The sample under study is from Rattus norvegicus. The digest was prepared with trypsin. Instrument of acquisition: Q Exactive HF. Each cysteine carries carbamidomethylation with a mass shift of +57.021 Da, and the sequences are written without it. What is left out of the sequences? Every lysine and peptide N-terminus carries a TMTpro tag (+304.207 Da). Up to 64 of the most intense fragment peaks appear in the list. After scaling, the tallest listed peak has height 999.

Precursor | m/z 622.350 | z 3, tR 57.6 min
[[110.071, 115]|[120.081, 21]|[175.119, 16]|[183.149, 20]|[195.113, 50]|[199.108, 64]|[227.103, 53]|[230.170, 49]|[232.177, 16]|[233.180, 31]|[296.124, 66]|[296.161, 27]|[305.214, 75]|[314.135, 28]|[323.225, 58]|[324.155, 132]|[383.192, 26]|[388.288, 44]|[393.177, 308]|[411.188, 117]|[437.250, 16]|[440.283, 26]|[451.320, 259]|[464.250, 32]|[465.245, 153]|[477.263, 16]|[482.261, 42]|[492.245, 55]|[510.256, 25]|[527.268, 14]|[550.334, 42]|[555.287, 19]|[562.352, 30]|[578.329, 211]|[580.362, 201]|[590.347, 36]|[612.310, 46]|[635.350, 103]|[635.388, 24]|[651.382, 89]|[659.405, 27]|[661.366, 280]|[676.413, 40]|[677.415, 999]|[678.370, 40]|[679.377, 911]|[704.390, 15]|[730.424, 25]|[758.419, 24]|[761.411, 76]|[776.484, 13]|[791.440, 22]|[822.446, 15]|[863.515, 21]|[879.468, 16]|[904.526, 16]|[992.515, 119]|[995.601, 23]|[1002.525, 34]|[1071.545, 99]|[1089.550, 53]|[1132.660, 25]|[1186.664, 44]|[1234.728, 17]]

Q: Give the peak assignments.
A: 451.320 is y1 +K, 580.362 is y2 +E, 677.415 is y3 +P, 776.484 is y4 +V, 863.515 is y5 +S, 1186.664 is y8 +PPE, 465.245 is b1 +C, 578.329 is b2 +L, 679.377 is b3 +T, 1002.525 is b6 +PPE, 1089.550 is b7 +S, 562.352 is y2-H2O, 659.405 is y3-H2O, 635.350 is y9-H2O++, 661.366 is b3-H2O, 758.419 is b4-H2O, 1071.545 is b7-H2O, 437.250 is a1, 550.334 is a2, 651.382 is a3, 195.113 is int PP, 199.108 is int TP, 227.103 is int PE, 296.124 is int PES-H2O, 296.161 is int TPP, 314.135 is int PES, 324.155 is int PPE, 411.188 is int PPES, 510.256 is int PPESV, 305.214 is whole tag

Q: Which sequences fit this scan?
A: CLTPPESVPEK - very strong

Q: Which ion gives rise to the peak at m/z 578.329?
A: The peak at m/z 578.329 is b2: the first 2 residues (CL), charge 1+.

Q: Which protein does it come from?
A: N-acetylgalactosamine-6-sulfatase (Galns, Q32KJ6), residues 509 to 519.

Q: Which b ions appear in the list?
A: b1, b2, b3, b6 and b7.

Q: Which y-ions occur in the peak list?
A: y1, y2, y3, y4, y5 and y8.